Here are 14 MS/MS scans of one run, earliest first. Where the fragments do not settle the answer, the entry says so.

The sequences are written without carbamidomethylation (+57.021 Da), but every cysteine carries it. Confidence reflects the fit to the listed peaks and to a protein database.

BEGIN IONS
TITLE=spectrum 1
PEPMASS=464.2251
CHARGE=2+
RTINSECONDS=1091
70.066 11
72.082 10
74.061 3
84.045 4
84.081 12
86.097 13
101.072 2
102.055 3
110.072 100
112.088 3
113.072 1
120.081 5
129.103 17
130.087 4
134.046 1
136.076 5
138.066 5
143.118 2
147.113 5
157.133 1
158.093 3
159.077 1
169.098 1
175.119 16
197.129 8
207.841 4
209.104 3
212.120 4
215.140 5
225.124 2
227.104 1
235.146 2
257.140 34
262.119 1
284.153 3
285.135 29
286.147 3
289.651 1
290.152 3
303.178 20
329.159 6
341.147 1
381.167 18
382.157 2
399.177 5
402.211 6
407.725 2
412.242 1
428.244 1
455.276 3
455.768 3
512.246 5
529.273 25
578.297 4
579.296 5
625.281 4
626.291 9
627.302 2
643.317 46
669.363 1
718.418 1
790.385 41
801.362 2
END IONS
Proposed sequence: HFNPEQR
Match confidence: very strong, 99%
Bonds covered: 5 of 6
Identified fragments: 175.119 y1+ | 303.178 y2+ | 529.273 y4+ | 643.317 y5+ | 790.385 y6+ | 285.135 b2+ | 399.177 b3+ | 158.093 y1-NH3+ | 512.246 y4-NH3+ | 626.291 y5-NH3+ | 381.167 b3-H2O+ | 257.140 a2+ | 227.104 internal PE | 262.119 internal FN | 341.147 internal NPE | 70.066 immonium P | 84.045 immonium E-H2O | 101.072 immonium Q | 102.055 immonium E | 110.072 immonium H | 112.088 immonium R-NH3 | 120.081 immonium F

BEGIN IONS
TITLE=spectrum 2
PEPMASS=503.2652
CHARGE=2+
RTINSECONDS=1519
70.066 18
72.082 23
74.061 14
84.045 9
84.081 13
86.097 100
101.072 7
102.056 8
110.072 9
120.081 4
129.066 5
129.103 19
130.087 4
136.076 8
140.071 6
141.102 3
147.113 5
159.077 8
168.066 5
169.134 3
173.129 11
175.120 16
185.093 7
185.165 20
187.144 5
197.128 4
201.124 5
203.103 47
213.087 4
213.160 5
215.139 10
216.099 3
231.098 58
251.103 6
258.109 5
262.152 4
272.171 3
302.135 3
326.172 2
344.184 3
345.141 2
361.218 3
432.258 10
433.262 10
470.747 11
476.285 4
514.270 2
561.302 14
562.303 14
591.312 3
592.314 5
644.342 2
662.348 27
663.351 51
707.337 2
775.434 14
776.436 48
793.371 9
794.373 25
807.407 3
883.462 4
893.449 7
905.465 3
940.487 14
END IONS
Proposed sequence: TEITEAVSR
Match confidence: very strong, 99%
Bonds covered: 7 of 8
Identified fragments: 175.120 y1+ | 262.152 y2+ | 361.218 y3+ | 432.258 y4+ | 561.302 y5+ | 662.348 y6+ | 775.434 y7+ | 231.098 b2+ | 344.184 b3+ | 644.342 y6-H2O+ | 213.087 b2-H2O+ | 326.172 b3-H2O+ | 74.061 a1+ | 203.103 a2+ | 187.144 internal IT-CO | 197.128 internal IT-H2O | 215.139 internal IT | 302.135 internal TEA | 72.082 immonium V | 84.045 immonium E-H2O | 86.097 immonium L/I | 102.056 immonium E

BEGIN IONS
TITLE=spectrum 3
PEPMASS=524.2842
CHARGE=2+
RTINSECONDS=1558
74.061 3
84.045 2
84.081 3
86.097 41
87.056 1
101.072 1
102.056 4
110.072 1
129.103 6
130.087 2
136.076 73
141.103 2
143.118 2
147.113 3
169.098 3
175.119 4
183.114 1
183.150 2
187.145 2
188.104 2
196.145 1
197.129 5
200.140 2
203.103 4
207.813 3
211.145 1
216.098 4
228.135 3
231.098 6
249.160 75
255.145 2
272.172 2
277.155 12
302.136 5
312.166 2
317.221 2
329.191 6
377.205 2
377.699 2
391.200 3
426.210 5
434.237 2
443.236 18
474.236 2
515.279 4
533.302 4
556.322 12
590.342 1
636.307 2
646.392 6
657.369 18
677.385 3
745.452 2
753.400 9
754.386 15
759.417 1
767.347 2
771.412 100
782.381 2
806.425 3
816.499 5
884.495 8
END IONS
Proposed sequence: YINTINGPR
Match confidence: very strong, 99%
Bonds covered: 8 of 8
Identified fragments: 175.119 y1+ | 272.172 y2+ | 329.191 y3+ | 443.236 y4+ | 556.322 y5+ | 657.369 y6+ | 771.412 y7+ | 884.495 y8+ | 277.155 b2+ | 391.200 b3+ | 255.145 y2-NH3+ | 312.166 y3-NH3+ | 426.210 y4-NH3+ | 753.400 y7-H2O+ | 754.386 y7-NH3+ | 377.205 y7-H2O++ | 377.699 y7-NH3++ | 434.237 y8-NH3++ | 474.236 b4-H2O+ | 249.160 a2+ | 515.279 p-H2O++ | 188.104 internal NT-CO | 200.140 internal IN-CO | 216.098 internal NT | 228.135 internal IN | 74.061 immonium T | 86.097 immonium L/I | 87.056 immonium N | 136.076 immonium Y

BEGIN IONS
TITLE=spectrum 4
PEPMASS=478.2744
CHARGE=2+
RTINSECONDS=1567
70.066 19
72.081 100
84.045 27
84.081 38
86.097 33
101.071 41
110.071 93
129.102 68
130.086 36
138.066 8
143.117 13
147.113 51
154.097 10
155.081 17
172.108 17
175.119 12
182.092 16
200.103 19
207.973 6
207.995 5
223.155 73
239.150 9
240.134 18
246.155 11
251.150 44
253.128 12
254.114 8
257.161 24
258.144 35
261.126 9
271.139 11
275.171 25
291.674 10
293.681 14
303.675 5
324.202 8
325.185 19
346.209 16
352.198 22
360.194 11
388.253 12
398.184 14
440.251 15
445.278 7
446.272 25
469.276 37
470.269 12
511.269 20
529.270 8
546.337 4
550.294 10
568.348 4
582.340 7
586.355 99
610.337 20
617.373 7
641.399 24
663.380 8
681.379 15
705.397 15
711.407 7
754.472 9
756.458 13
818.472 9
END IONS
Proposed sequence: HIM(ox)LVAQK
Match confidence: very strong, 99%
Bonds covered: 7 of 7
Identified fragments: 147.113 y1+ | 275.171 y2+ | 346.209 y3+ | 445.278 y4+ | 705.397 y6+ | 818.472 y7+ | 251.150 b2+ | 398.184 b3+ | 511.269 b4+ | 610.337 b5+ | 681.379 b6+ | 129.102 y1-H2O+ | 130.086 y1-NH3+ | 257.161 y2-H2O+ | 258.144 y2-NH3+ | 641.399 y6-CH4SO+ | 546.337 b5-CH4SO+ | 617.373 b6-CH4SO+ | 223.155 a2+ | 582.340 a5+ | 446.272 p-CH4SO++ | 261.126 internal IM(ox) | 360.194 internal M(ox)LV | 72.081 immonium V | 84.045 immonium Q-NH3 | 84.081 immonium K-NH3 | 86.097 immonium L/I | 101.071 immonium Q | 110.071 immonium H
Probable co-eluting peptide: QAAVPTLQK, charge 2, m/z 478.28; its peaks: 200.103 b2+ | 271.139 b3+ | 388.253 y3+ | 586.355 y5+ | 756.458 y7+

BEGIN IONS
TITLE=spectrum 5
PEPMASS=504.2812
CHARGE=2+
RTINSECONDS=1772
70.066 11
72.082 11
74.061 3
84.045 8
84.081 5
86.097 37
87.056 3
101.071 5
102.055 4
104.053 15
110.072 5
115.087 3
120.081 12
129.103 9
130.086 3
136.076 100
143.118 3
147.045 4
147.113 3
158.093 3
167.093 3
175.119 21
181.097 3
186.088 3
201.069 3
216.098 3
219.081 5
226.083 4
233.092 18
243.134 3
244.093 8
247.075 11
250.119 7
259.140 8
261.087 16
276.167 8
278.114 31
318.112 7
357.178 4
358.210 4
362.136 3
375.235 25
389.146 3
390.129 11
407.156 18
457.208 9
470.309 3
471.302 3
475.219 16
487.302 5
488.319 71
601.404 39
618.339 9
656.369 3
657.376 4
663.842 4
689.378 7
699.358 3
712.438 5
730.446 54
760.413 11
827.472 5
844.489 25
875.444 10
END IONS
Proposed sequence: YNEIIVTR
Match confidence: very strong, 99%
Bonds covered: 7 of 7
Identified fragments: 175.119 y1+ | 276.167 y2+ | 375.235 y3+ | 488.319 y4+ | 601.404 y5+ | 730.446 y6+ | 844.489 y7+ | 278.114 b2+ | 407.156 b3+ | 158.093 y1-NH3+ | 259.140 y2-NH3+ | 358.210 y3-NH3+ | 470.309 y4-H2O+ | 712.438 y6-H2O+ | 261.087 b2-NH3+ | 389.146 b3-H2O+ | 390.129 b3-NH3+ | 250.119 a2+ | 216.098 internal NE-CO | 226.083 internal NE-H2O | 243.134 internal EI | 244.093 internal NE | 357.178 internal NEI | 72.082 immonium V | 74.061 immonium T | 84.045 immonium E-H2O | 86.097 immonium L/I | 87.056 immonium N | 102.055 immonium E | 136.076 immonium Y

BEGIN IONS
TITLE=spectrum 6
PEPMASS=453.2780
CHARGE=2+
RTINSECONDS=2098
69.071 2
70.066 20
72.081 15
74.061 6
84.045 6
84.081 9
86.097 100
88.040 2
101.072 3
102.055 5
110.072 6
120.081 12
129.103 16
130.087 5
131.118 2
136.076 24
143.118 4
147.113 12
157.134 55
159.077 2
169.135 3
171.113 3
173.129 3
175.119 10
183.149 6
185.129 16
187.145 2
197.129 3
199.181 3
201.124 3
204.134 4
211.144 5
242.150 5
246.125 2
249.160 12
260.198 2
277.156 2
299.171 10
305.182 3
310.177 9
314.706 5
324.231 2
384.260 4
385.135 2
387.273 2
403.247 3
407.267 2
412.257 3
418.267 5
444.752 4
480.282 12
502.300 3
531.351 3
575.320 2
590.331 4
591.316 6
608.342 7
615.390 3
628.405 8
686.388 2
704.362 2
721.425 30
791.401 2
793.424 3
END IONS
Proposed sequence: AILQGLYK
Match confidence: very strong, 98%
Bonds covered: 5 of 7
Identified fragments: 147.113 y1+ | 310.177 y2+ | 480.282 y4+ | 608.342 y5+ | 721.425 y6+ | 185.129 b2+ | 129.103 y1-H2O+ | 130.087 y1-NH3+ | 591.316 y5-NH3+ | 157.134 a2+ | 143.118 internal GL-CO | 171.113 internal GL | 242.150 internal LQ | 249.160 internal LY-CO | 277.156 internal LY | 299.171 internal LQG | 412.257 internal ILQG | 84.045 immonium Q-NH3 | 84.081 immonium K-NH3 | 86.097 immonium L/I | 101.072 immonium Q | 136.076 immonium Y

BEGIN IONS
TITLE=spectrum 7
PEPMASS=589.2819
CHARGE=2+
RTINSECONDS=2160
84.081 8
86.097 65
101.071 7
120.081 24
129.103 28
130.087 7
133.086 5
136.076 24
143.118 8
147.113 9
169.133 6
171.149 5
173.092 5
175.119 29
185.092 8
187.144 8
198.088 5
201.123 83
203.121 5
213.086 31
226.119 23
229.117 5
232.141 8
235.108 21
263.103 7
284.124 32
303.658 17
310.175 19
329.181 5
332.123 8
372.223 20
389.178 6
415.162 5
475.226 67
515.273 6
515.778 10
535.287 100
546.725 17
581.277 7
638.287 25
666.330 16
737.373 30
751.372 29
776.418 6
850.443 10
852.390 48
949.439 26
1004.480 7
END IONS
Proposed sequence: DLPDAMPQYK
Match confidence: very strong, 99%
Bonds covered: 7 of 9
Identified fragments: 147.113 y1+ | 310.175 y2+ | 535.287 y4+ | 666.330 y5+ | 737.373 y6+ | 852.390 y7+ | 949.439 y8+ | 475.226 y8++ | 229.117 b2+ | 129.103 y1-H2O+ | 130.087 y1-NH3+ | 201.123 a2+ | 185.092 internal PD-CO | 213.086 internal PD | 226.119 internal PQ | 284.124 internal PDA | 415.162 internal PDAM | 84.081 immonium K-NH3 | 86.097 immonium L/I | 101.071 immonium Q | 136.076 immonium Y

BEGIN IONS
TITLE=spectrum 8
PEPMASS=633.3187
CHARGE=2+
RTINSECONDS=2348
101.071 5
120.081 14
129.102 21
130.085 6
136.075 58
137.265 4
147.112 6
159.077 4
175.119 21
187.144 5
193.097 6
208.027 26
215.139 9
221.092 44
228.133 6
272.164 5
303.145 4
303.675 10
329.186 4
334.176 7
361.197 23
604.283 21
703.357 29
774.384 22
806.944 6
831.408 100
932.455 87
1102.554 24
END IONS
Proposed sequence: YGLTGAVNEWR
Match confidence: very strong, 99%
Bonds covered: 9 of 10
Identified fragments: 175.119 y1+ | 361.197 y2+ | 604.283 y4+ | 703.357 y5+ | 774.384 y6+ | 831.408 y7+ | 932.455 y8+ | 1102.554 y10+ | 221.092 b2+ | 334.176 b3+ | 193.097 a2+ | 159.077 internal TG | 187.144 internal LT-CO | 215.139 internal LT | 228.133 internal GAV | 136.075 immonium Y

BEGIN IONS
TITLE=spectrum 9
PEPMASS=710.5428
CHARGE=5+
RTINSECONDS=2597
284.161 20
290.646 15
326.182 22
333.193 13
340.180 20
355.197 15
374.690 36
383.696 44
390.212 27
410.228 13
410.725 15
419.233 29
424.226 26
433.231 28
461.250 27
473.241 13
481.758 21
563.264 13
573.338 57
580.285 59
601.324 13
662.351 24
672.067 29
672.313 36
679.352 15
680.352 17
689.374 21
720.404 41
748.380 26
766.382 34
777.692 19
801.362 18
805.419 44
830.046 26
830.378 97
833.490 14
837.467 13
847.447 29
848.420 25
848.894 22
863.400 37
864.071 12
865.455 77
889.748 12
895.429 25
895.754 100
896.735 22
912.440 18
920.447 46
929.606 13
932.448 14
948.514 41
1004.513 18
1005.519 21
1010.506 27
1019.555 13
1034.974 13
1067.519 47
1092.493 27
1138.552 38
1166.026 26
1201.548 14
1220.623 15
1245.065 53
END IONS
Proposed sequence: GKEQHVSVPVSAFDEDKFESGHAFDGSSIAGWK
Match confidence: strong, 90%
Bonds covered: 14 of 32
Identified fragments: 333.193 y2+ | 390.212 y3+ | 461.250 y4+ | 805.419 y8+ | 920.447 y9+ | 1067.519 y10+ | 1138.552 y11+ | 912.440 y17++ | 830.046 y23+++ | 580.285 b5+ | 290.646 b5++ | 679.352 b6+ | 340.180 b6++ | 766.382 b7+ | 383.696 b7++ | 865.455 b8+ | 433.231 b8++ | 481.758 b9++ | 863.400 b16++ | 563.264 b5-NH3+ | 748.380 b7-H2O+ | 374.690 b7-H2O++ | 847.447 b8-H2O+ | 848.420 b8-NH3+ | 424.226 b8-H2O++ | 473.241 b9-NH3++ | 601.324 b12-H2O++ | 284.161 internal SVP | 355.197 internal PVSA

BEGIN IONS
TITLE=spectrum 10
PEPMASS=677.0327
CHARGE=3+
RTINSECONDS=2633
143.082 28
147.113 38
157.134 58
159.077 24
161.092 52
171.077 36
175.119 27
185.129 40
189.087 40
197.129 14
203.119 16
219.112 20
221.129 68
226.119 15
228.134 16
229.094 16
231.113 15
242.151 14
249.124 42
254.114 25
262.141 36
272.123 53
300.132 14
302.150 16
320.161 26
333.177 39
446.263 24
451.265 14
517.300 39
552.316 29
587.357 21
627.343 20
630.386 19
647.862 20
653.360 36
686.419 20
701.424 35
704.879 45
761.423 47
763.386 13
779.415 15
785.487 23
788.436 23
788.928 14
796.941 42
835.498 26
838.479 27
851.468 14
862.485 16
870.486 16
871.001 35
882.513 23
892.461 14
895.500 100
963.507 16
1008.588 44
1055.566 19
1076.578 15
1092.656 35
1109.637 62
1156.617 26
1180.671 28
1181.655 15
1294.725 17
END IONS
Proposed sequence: TSTFALNNATIGHALALADK
Match confidence: moderate, 70%
Alternative assignments: TSTFALNNATLGHALALADK (very weak, 30%)
Leucine and isoleucine cannot be told apart here.
Identified fragments, assuming the first: 147.113 y1+ | 262.141 y2+ | 333.177 y3+ | 446.263 y4+ | 517.300 y5+ | 630.386 y6+ | 701.424 y7+ | 838.479 y8+ | 895.500 y9+ | 1008.588 y10+ | 1109.637 y11+ | 1180.671 y12+ | 1294.725 y13+ | 647.862 y13++ | 704.879 y14++ | 761.423 y15++ | 796.941 y16++ | 870.486 y17++ | 189.087 b2+ | 788.436 y16-NH3++ | 171.077 b2-H2O+ | 272.123 b3-H2O+ | 161.092 a2+ | 157.134 internal AL-CO | 185.129 internal AL | 219.112 internal FA | 221.129 internal TF-CO | 228.134 internal LN | 229.094 internal NN | 231.113 internal TF-H2O | 249.124 internal TF | 300.132 internal NNA | 302.150 internal TFA-H2O | 320.161 internal TFA

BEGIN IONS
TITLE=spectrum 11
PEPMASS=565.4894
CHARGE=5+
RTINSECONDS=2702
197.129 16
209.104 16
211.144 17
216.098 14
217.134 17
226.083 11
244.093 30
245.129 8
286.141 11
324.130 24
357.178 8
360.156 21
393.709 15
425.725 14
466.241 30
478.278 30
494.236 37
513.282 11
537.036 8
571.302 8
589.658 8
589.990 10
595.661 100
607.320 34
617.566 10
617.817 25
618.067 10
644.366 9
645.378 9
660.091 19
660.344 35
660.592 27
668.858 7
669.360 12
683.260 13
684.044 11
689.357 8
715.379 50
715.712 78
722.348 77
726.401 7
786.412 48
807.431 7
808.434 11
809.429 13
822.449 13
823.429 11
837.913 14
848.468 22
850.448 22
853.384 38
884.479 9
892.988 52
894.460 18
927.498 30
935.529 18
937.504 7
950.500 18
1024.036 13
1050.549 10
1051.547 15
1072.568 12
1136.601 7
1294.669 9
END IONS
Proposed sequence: DAGIDAHPFDPAERPLASLKDEGFVR
Match confidence: strong, 90%
Bonds covered: 10 of 25
Identified fragments: 478.278 y4+ | 607.320 y5+ | 722.348 y6+ | 850.448 y7+ | 425.725 y7++ | 892.988 y16++ | 595.661 y16+++ | 950.500 y17++ | 1024.036 y18++ | 1072.568 y19++ | 715.379 y19+++ | 244.093 b3+ | 357.178 b4+ | 1051.547 b20++ | 884.479 y16-NH3++ | 226.083 b3-H2O+ | 216.098 a3+ | 286.141 internal GID | 324.130 internal DAH | 360.156 internal PFD | 715.712 y19+++ M+1

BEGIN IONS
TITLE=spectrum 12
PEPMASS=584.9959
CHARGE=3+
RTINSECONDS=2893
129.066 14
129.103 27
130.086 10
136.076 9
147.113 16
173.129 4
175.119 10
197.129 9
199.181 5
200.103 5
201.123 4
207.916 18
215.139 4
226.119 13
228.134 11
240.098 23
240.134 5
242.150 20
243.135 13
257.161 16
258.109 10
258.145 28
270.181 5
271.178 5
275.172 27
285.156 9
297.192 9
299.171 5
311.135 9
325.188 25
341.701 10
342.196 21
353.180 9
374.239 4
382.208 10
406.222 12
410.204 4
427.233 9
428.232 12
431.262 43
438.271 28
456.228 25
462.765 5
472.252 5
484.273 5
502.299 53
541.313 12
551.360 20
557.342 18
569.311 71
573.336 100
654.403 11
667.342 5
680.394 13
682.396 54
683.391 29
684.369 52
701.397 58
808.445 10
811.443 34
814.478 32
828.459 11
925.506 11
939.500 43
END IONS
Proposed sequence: MPAGVLLEQLQAAGVQK
Match confidence: very strong, 98%
Bonds covered: 13 of 16
Identified fragments: 147.113 y1+ | 275.172 y2+ | 374.239 y3+ | 431.262 y4+ | 502.299 y5+ | 573.336 y6+ | 701.397 y7+ | 814.478 y8+ | 541.313 y16+++ | 456.228 b5+ | 569.311 b6+ | 682.396 b7+ | 811.443 b8+ | 939.500 b9+ | 129.103 y1-H2O+ | 130.086 y1-NH3+ | 257.161 y2-H2O+ | 258.145 y2-NH3+ | 684.369 y7-NH3+ | 925.506 y9-NH3+ | 428.232 a5+ | 654.403 a7+ | 129.066 internal AG | 200.103 internal QA | 215.139 internal LE-CO | 226.119 internal PAG | 228.134 internal VQ | 240.098 internal EQ-H2O | 242.150 internal QL | 243.135 internal LE | 258.109 internal EQ | 270.181 internal GVL | 285.156 internal GVQ | 299.171 internal AAGV | 325.188 internal PAGV | 438.271 internal PAGVL | 551.360 internal PAGVLL

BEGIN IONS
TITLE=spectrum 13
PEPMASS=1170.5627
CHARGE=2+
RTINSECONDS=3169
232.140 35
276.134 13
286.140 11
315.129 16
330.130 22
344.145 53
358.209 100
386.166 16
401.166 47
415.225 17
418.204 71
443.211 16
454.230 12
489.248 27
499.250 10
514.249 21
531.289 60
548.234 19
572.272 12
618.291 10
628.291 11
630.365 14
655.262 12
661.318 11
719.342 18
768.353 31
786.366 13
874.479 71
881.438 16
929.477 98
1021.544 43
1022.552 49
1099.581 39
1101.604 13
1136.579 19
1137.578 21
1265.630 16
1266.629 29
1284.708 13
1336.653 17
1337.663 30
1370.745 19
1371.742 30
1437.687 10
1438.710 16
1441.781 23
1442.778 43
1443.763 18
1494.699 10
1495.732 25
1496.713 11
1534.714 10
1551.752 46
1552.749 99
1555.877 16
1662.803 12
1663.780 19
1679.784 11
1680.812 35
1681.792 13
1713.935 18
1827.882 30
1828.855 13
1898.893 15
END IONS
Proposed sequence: IDDVAFQGGTAEDFPFVLGEGR
Match confidence: very strong, 99%
Bonds covered: 16 of 21
Identified fragments: 232.140 y2+ | 418.204 y4+ | 531.289 y5+ | 630.365 y6+ | 874.479 y8+ | 1021.544 y9+ | 1136.579 y10+ | 1265.630 y11+ | 1336.653 y12+ | 1437.687 y13+ | 719.342 y13++ | 1494.699 y14+ | 1551.752 y15+ | 1679.784 y16+ | 344.145 b3+ | 443.211 b4+ | 514.249 b5+ | 661.318 b6+ | 1534.714 y15-NH3+ | 1662.803 y16-NH3+ | 286.140 internal DVA | 330.130 internal DDV | 401.166 internal DDVA | 1022.552 y9+ M+1 | 1137.578 y10+ M+1

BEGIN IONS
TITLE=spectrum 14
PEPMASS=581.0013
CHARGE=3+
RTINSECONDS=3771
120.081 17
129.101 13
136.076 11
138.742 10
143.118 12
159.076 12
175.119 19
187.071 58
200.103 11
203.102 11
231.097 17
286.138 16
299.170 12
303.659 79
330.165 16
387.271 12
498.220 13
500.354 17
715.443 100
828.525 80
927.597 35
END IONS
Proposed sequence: DAVTEVAQVLSQLIVR
Match confidence: very strong, 99%
Bonds covered: 8 of 15
Identified fragments: 175.119 y1+ | 387.271 y3+ | 500.354 y4+ | 715.443 y6+ | 828.525 y7+ | 927.597 y8+ | 187.071 b2+ | 286.138 b3+ | 498.220 b5-H2O+ | 159.076 a2+ | 200.103 internal AQ | 203.102 internal TE-CO | 231.097 internal TE | 299.170 internal VAQ | 330.165 internal VTE

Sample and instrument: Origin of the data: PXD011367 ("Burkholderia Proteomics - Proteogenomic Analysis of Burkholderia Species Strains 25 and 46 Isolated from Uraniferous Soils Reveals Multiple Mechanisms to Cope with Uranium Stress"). Sample: Burkholderia sp. H5.7(2011). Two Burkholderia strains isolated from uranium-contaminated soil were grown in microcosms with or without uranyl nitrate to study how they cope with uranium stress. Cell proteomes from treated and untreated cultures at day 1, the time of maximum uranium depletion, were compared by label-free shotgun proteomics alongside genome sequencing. Cell pellets lysed in SDS buffer with freeze-thaw and bead beating; SDS-PAGE lanes cut into four sections, in-gel trypsin digestion; nanoLC C18 60 min gradient, Q Exactive HF data-dependent MS/MS; three technical replicates. Experimental condition: strain: SRS-46; genome: SAMN08567954; material: cells; treatment: untreated (no uranium); dose: 0 µM uranium; time: 1 day; medium: 4 M medium with 0.04% yeast extract. Digest: trypsin.